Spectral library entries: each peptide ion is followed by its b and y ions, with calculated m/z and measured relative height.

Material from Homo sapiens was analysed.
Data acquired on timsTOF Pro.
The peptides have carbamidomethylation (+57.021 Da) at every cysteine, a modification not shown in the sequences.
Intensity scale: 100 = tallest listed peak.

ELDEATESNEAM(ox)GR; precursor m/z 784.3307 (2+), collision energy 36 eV
232.140|44 "y2"
379.176|55 "y3"
450.213|40 "y4"
487.203|38 "b4"
558.241|36 "b5"
579.255|27 "y5"
659.288|45 "b6"
693.298|49 "y6"
780.331|100 "y7"
909.373|47 "y8"
1010.421|44 "y9"
1081.458|15 "y10"
1189.485|25 "b11"
1210.500|44 "y11"
1325.527|30 "y12"

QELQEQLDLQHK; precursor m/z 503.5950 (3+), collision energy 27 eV
284.172|68 "y2"
412.230|47 "y3"
499.251|36 "b4"
626.338|27 "y10²⁺"
628.294|56 "b5"
640.341|42 "y5"
753.425|100 "y6"
881.484|74 "y7"
1010.527|22 "y8"

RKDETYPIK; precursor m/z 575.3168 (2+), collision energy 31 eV
357.250|84 "y3"
400.230|72 "b3"
529.273|74 "b4"
630.321|100 "b5"
793.384|43 "b6"
865.430|46 "y7"
1003.521|9 "b8"

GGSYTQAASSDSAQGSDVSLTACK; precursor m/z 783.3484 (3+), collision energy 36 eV
307.143|48 "y2"
378.181|48 "y3"
447.223|38 "y8²⁺"
466.193|42 "b5"
479.228|52 "y4"
583.280|55 "y11²⁺"
592.312|54 "y5"
594.252|35 "b6"
618.798|100 "y12²⁺"
665.289|39 "b7"
679.344|96 "y6"
736.326|40 "b8"
778.413|43 "y7"
842.378|62 "y17²⁺"
877.897|46 "y18²⁺"
893.440|64 "y8"
980.472|10 "y9"
1025.417|41 "b11"
1037.493|75 "y10"
1112.449|39 "b12"
1165.552|42 "y11"
1236.589|24 "y12"
1323.621|33 "y13"
1570.625|5 "b17"

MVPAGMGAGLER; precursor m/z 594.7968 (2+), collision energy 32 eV
474.267|26 "y4"
545.304|49 "y5"
602.326|58 "y6"
733.366|38 "y7"
772.348|30 "b9"
790.388|52 "y8"
861.425|52 "y9"
958.477|100 "y10"

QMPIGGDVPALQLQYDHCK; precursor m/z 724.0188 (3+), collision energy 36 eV
307.143|52 "y2"
444.202|77 "y3"
559.229|24 "y4"
686.838|100 "y11²⁺"
722.293|89 "y5"
793.885|84 "y13²⁺"
850.351|93 "y6"
850.907|41 "y15²⁺"
907.449|60 "y16²⁺"
955.975|80 "y17²⁺"
963.435|27 "y7"
966.471|28 "b10"
1091.494|17 "y8"
1372.668|60 "y11"

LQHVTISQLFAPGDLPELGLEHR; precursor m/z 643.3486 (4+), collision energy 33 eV
312.178|60 "y2"
362.709|72 "y6²⁺"
454.253|91 "b8²⁺"
475.756|65 "y8²⁺"
478.277|63 "b4"
532.298|81 "y9²⁺"
554.305|57 "y4"
579.325|39 "b5"
611.326|62 "y5"
666.849|59 "y12²⁺"
692.409|41 "b6"
702.367|93 "y13²⁺"
724.410|57 "y6"
775.902|77 "y14²⁺"
779.441|100 "b7"
853.453|85 "y7"
907.500|35 "b8"
950.505|85 "y8"
1020.584|15 "b9"
1063.589|60 "y9"
1065.583|67 "b20²⁺"